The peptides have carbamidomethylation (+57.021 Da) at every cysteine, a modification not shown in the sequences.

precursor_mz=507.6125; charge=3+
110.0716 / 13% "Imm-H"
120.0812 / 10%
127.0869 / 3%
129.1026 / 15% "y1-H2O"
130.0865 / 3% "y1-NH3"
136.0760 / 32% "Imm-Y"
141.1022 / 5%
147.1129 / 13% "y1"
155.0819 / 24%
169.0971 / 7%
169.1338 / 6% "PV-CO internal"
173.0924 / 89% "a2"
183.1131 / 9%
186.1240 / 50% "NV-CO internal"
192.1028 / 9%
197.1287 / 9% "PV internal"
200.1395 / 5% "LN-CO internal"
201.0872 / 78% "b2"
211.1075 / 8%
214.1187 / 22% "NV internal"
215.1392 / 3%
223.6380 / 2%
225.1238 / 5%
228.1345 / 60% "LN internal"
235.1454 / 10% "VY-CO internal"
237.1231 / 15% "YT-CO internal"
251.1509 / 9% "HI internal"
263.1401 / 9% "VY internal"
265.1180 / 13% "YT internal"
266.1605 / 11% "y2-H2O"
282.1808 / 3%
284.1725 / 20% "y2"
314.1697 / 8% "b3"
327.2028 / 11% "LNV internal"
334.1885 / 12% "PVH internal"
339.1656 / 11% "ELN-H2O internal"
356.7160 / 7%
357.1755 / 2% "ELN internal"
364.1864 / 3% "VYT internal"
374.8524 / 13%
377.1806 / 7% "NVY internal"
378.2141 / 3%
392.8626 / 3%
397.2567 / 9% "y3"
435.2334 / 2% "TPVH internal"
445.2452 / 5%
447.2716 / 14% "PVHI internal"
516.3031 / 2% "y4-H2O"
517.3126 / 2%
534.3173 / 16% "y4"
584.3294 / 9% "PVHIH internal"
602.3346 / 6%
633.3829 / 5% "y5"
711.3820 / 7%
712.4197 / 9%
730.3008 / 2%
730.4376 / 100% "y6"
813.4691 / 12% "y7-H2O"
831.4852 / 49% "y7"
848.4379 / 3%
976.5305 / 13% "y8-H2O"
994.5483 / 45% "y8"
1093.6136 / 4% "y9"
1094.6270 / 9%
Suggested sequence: AELNVYTPVHIHK [very strong]
Mods: none; Molecular formula: C70H109N19O19; Measured neutral mass: 1519.816 Da; Residues the ladder does not order: A1-E2

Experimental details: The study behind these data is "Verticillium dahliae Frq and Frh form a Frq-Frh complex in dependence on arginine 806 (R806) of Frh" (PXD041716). The sample was taken from Verticillium dahliae JR2. Mycelia grown 2 days in simulated xylem medium in light; GFP-trap pull-down; chloroform-methanol extraction; trypsin digestion with RapiGest; StageTip cleanup; LC-MS/MS on Q Exactive HF (HCD); MaxQuant/Perseus label-free analysis. Sample details: strain: JR2; material: mycelium; medium: simulated xylem medium; time: 2 days; extract: GFP pull-down eluate. Digestion: trypsin. MS/MS acquired on Q Exactive HF. Peaks come from MaxQuant's processed lists, in which most multiply charged fragments are given as 1+.